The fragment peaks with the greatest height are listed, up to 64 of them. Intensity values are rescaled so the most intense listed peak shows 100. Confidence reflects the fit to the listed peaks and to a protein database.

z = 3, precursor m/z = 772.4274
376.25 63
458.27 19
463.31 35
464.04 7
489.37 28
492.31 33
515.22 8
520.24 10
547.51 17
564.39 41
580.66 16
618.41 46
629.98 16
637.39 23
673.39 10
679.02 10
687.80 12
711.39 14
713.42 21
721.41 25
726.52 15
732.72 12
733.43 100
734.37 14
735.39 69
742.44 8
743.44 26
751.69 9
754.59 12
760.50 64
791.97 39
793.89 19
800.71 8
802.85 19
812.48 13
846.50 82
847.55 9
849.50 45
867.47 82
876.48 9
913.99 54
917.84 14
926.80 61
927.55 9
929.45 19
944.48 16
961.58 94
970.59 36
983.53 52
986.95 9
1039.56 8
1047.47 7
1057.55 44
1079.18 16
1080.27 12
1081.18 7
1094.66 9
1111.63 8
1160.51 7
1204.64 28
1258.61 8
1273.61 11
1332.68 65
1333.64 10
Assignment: [TMT6plex]-LDTNSPSIFQHLDELK[TMT6plex]
Match probability: 99%
Calculated monoisotopic mass: 2314.2575 Da
Precursor mass error: +1.3 ppm
Matched intensity: 67%
Bonds covered: 13 of 15
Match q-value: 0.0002
Protein match: Neurobeachin-like protein 2 (NBEAL2, Q6ZNJ1)
Residues: 2358-2373
Species: Homo sapiens
Precursor neutral mass: 2314.260 Da
Residues whose order the peaks leave open: T3-N4, P6-S7
Assigned peaks: 733.43 [y4] | 961.58 [b15-H2O²⁺] | 846.50 [y5] | 735.39 [b11²⁺] | 1332.68 [b10] | 760.50 [b5] | 376.25 [y1] | 913.99 [b14²⁺] | 983.53 [y6] | 618.41 [y3] | 849.50 [b13²⁺] | 1057.55 [b8] | 791.97 [b12²⁺] | 970.59 [b15²⁺] | 492.31 [y6²⁺] | 489.37 [y2] | 1204.64 [b9] | 743.44 [b5-NH3] | 458.27 [b2] | 929.45 [y14²⁺] | 629.98 [y8²⁺] | 944.48 [b7] | 726.52 [b11-H2O²⁺] | 734.37 [y4 13C] | 1333.64 [b10 13C] | 673.39 [b4] | 520.24 [b8-H2O²⁺] | 986.95 [y15²⁺] | 847.55 [y5 13C] | 1094.66 [y7-NH3] | 742.44 [b5-H2O] | 1111.63 [y7] | 1039.56 [b8-H2O] | 1258.61 [y8]

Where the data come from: Sample origin: Homo sapiens. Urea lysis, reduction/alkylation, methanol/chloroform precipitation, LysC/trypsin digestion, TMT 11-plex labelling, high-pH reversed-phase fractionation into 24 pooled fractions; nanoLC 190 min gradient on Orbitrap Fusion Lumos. Recorded for this sample: run type: fraction series; strain: Jurkat; material: cells; health: T-cell acute lymphoblastic leukemia cell line; time: 4 hours; tmt channels: vehicle (DMSO) x3, ALV1 1 µM, ALV2 1 µM; fraction: 5. Proteolysis was carried out with trypsin. Setup: Orbitrap Fusion Lumos, CID. MS2 resolution: low (0.5 m/z tolerance).